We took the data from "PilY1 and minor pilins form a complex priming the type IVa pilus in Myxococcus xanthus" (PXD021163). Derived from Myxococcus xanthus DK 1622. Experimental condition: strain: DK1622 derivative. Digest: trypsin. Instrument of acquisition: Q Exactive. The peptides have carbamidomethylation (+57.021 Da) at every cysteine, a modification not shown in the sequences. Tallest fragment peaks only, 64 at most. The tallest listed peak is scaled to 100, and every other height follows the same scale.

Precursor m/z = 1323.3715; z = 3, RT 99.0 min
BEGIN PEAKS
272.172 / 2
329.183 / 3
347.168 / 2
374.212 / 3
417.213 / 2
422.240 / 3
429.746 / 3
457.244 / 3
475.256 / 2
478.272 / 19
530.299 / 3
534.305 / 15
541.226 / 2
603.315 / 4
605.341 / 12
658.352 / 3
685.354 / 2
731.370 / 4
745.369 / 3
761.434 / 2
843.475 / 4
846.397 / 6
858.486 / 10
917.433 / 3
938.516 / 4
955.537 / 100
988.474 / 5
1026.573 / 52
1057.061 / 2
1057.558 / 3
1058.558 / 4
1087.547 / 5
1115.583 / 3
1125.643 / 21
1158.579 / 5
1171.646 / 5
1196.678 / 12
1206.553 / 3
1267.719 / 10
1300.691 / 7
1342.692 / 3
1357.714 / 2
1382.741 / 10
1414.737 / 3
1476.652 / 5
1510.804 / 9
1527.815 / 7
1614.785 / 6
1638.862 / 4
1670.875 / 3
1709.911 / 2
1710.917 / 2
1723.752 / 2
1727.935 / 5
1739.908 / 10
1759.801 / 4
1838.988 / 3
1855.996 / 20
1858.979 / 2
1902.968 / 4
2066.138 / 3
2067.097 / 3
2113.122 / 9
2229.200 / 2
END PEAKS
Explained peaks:
329.183 int LQS
417.213 int PFTA
422.240 b8(2+)
429.746 y8(2+)
457.244 b9-17(2+)
475.256 int PLYT
478.272 y9(2+)
530.299 int PFTAL
534.305 y4
603.315 int PLYTQ
605.341 y5
658.352 int PFTALQ
731.370 int PLYTQQ
761.434 y7
843.475 b8
858.486 y8
938.516 y9-17
955.537 y9
1026.573 y10
1057.061 y20(2+)
1057.558 y20(2+) isotope
1058.558 b10
1125.643 y11
1171.646 b11
1196.678 y12
1267.719 y13
1300.691 b12
1342.692 b25-17(2+)
1357.714 b13
1382.741 y14
1414.737 b14
1510.804 y15
1527.815 b15
1638.862 y16
1709.911 b17-18
1710.917 b17-17
1727.935 b17
1739.908 y17
1855.996 b18
1902.968 y18
2066.138 b20
2113.122 y20
2229.200 b21
Sequences that fit:
* GKPFTALQSQLEGGLSLQPLYTQQDAAVAPPGVAPYVR - very high
PTMs: none | Theoretical neutral mass: 3967.0844 Da | Explained intensity: 85% | Cleavages seen: 23 of 37 | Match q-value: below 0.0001 | Source protein: Methylmalonyl-CoA mutase, beta subunit (mutA, Q1DA38) | Protein's organism: Myxococcus xanthus | Precursor neutral mass: 3967.093 Da | Order not fixed by the main ion series: G1-Q8, S9-Q10, S16-L17, P19-L20, G32-V33, P35-R38